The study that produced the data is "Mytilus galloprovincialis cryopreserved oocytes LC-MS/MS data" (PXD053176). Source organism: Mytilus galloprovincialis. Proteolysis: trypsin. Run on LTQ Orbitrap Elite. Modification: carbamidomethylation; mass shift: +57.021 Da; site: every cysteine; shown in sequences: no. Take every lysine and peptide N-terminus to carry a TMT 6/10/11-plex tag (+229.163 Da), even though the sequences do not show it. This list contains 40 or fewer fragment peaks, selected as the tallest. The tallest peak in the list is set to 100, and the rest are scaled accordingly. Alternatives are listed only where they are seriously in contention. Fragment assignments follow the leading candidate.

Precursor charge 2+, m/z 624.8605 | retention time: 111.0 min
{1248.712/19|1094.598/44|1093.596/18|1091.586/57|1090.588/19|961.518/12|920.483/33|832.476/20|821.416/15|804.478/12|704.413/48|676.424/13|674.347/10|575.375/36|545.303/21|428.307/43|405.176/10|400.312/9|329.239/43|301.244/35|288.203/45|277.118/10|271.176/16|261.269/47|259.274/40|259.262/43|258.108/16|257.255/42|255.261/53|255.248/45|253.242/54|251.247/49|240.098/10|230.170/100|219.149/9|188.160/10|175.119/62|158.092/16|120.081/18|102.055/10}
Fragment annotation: 175.12 -> y1 | 288.20 -> y2 | 545.30 -> y4 | 674.35 -> y5 | 821.42 -> y6 | 920.48 -> y7 | 329.24 -> b1 | 428.31 -> b2 | 575.38 -> b3 | 704.41 -> b4 | 832.48 -> b5 | 961.52 -> b6 | 158.09 -> y1-NH3 | 271.18 -> y2-NH3 | 301.24 -> a1 | 400.31 -> a2 | 676.42 -> a4 | 804.48 -> a5 | 1248.71 -> precursor | 405.18 -> int FEQ | 102.06 -> Imm-E | 120.08 -> Imm-F | 230.17 -> cleaved tag
Best candidate: VVFEQELR
Probability: 0.99
Modified residues: only the fixed ones | Molecular formula: C54[13C]4H94N13[15N]O16 | Calculated mass: 1247.7077 Da | Error: -1.0 ppm | Bonds covered: 7 of 7 | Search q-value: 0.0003 | From protein: MICOS complex subunit MIC60 (MGAL_10B032260, A0A8B6F587) | Protein positions: 439-446 | Order not fixed by the main ion series: none